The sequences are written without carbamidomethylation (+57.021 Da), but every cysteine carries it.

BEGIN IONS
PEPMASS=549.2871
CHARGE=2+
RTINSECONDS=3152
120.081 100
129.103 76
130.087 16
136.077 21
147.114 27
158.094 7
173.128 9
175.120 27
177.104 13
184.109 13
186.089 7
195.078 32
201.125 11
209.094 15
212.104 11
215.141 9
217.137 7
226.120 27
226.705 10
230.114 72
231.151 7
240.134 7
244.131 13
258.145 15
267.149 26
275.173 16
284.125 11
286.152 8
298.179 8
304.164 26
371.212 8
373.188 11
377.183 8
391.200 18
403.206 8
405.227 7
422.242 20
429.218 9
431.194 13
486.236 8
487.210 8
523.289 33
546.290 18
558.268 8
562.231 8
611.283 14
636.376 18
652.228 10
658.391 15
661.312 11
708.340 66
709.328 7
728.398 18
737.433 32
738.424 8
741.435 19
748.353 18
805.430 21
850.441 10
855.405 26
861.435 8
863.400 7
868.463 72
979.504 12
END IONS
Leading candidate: TQMTLTFQK
ID confidence: 0.99
Calculated mass: 1096.5587 Da; Cleavages seen: 6 of 8; Protein: Dimethyladenosine transferase 1, mitochondrial (TFB1M, Q8WVM0); Order not shown by the fragments: T1-Q2, M3-T4
Annotated peaks: imm(F) 120.081, y1-18 129.103, y1-17 130.087, y1 147.114, b2-18 212.104, b2 230.114, y2-17 258.145, y2 275.173, int. TFQ 377.183, y3 422.242, y4 523.289, y5 636.376, y7 868.463, y8-17 979.504

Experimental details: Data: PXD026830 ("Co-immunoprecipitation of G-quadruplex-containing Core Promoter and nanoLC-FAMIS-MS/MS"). Sample species: Homo sapiens. The study asks how G-quadruplex structures in core promoter DNA influence transcription by identifying nuclear proteins that bind a biotin-labeled G4-forming core promoter DNA. Pull-downs with HEK293T nuclear extract were done with or without the G4-stabilizing ligand TMPyP4 (20 µM). Sample conditions: strain: HEK293T; material: nuclear extract; extract: pull-down with biotinylated G4-containing core promoter DNA; treatment: vehicle (DMSO). The protease used was trypsin. Instrument: Orbitrap Exploris 480 (fragmentation by HCD).